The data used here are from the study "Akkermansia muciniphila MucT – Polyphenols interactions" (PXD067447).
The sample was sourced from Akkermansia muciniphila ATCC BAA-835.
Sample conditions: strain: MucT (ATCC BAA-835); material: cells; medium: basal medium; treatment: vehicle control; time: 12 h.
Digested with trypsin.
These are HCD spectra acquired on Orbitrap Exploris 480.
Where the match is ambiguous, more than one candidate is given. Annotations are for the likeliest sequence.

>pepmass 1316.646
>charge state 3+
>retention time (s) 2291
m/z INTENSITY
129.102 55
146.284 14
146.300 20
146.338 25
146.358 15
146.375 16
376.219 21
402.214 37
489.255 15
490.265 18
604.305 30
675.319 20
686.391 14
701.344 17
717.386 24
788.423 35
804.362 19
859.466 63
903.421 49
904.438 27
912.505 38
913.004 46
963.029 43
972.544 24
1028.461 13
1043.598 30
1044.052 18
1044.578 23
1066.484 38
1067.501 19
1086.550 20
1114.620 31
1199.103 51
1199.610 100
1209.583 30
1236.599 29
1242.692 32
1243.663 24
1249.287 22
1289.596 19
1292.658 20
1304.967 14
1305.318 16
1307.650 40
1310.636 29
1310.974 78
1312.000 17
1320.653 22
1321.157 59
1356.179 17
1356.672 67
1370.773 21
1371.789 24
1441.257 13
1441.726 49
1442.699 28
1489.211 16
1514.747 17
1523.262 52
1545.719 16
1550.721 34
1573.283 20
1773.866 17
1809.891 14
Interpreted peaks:
y4+: 376.219
y5+ +N: 490.265
y6+ +N: 604.305
y7+ +L: 717.386
y8+ +A: 788.423
y9+ +A: 859.466
y10+ +I: 972.544
y11+ +A: 1043.598
y12+ +A: 1114.620
y13+ +Q: 1242.692
y14+ +K: 1370.773
y18++: 913.004
y21++ +MDT: 1086.550
y23++ +PE: 1199.610
y25++ +GE: 1292.658
y26++ +G: 1321.157
y27++ +A: 1356.672
y29++ +GL: 1441.726
y30++ +Y: 1523.262
y35++: 1773.866
y37+++ +KA: 1249.287
b4+: 402.214
b5+ +S: 489.255
b7+ +GE: 675.319
b8+ +E: 804.362
b9+ +V: 903.421
b10+ +Y: 1066.484
b12+ +GL: 1236.599
b13+ +A: 1307.650
b16+ +GGE: 1550.721
y1-H2O+: 129.102
y30-NH3++: 1514.747
b13-H2O+: 1289.596
p-H2O+++: 1310.636
p-NH3+++: 1310.974
Matches:
#1 AMKASGEEVYGLAGGEPEMDTPEN(+0.98)IKQAAIAALNNGATK | 0.45
#2 AMKASGEEVYGLAGGEPEMDTPENIKQ(+0.98)AAIAALNNGATK | 0.20
Neutral mass: 3946.916 Da